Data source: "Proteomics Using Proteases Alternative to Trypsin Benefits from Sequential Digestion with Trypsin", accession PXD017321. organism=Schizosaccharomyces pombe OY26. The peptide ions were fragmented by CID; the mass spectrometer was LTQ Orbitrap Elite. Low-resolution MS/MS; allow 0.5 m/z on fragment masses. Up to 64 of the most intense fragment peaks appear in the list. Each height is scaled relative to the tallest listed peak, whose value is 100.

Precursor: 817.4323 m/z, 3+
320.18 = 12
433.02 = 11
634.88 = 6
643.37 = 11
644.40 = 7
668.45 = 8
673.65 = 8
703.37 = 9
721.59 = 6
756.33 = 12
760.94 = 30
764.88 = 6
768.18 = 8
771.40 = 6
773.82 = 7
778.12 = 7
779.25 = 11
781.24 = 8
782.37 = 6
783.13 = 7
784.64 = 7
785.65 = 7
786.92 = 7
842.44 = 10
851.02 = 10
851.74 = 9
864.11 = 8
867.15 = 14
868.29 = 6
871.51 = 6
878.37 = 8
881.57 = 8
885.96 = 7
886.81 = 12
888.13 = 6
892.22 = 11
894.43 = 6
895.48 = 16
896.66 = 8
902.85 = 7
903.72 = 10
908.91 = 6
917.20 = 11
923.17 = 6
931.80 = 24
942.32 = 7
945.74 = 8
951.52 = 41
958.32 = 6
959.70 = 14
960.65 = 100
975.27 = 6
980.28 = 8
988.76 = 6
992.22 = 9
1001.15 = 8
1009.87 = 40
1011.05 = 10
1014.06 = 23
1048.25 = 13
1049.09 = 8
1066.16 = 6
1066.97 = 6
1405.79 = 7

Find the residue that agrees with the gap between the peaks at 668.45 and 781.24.
The match is leucine or isoleucine (L/I): gap 112.79, residue mass 113.08.

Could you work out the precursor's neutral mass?
2449.275 Da, obtained as 3 × (m/z − 1.00728).

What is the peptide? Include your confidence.
1. DGFLVGGASLKPEFHNIVNVHSL | 99%

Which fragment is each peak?
320.18  b3
433.02  b4
668.45  y6
673.65  y19(3+)
703.37  y12(2+)
779.25  y22(3+)
781.24  y7
878.37  y8-17
892.22  b17(2+)
895.48  y8
896.66  y8 M+1
902.85  y16(2+)
917.20  b10
931.80  y17(2+)
1009.87  y19(2+)
1048.25  b20(2+)
1066.16  y20(2+)
1405.79  y12